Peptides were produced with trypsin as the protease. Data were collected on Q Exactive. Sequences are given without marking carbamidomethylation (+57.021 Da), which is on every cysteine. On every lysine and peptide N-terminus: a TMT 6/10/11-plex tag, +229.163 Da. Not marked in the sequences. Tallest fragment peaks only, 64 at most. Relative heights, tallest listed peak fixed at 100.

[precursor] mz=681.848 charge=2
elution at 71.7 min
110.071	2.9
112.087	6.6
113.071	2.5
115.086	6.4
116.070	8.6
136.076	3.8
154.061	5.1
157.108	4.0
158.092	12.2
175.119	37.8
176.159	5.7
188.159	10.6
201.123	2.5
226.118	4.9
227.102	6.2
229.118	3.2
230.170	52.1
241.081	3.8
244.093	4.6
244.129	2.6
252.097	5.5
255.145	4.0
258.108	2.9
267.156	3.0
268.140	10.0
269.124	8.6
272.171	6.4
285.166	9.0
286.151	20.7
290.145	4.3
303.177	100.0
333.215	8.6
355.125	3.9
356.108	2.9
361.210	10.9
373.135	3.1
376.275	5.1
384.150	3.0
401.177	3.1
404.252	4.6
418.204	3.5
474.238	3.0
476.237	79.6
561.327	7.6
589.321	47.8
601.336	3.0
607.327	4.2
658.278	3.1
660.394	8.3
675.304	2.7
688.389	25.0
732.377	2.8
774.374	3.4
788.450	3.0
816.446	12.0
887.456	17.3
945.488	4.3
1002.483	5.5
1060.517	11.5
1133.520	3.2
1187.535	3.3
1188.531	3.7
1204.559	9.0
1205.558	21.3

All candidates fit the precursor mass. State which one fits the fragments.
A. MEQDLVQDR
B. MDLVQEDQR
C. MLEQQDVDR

MDLVQEDQR, listed as B.

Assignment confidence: 0.99
Marked peaks:
| m/z | ion |
|---|---|
| 112.087 | imm. R-NH3 |
| 157.108 | y1-H2O |
| 158.092 | y1-NH3 |
| 175.119 | y1 |
| 201.123 | DL-CO internal |
| 229.118 | DL internal |
| 230.170 | whole tag |
| 244.093 | DQ internal |
| 258.108 | QE internal |
| 285.166 | y2-H2O |
| 286.151 | y2-NH3 |
| 303.177 | y2 |
| 333.215 | a1 |
| 355.125 | QED-H2O internal |
| 361.210 | b1 |
| 373.135 | QED internal |
| 401.177 | y3-NH3 |
| 418.204 | y3 |
| 476.237 | b2 |
| 561.327 | a3 |
| 589.321 | b3 |
| 658.278 | y5-NH3 |
| 660.394 | a4 |
| 675.304 | y5 |
| 688.389 | b4 |
| 774.374 | y6 |
| 788.450 | a5 |
| 816.446 | b5 |
| 887.456 | y7 |
| 945.488 | b6 |
| 1002.483 | y8 |
| 1060.517 | b7 |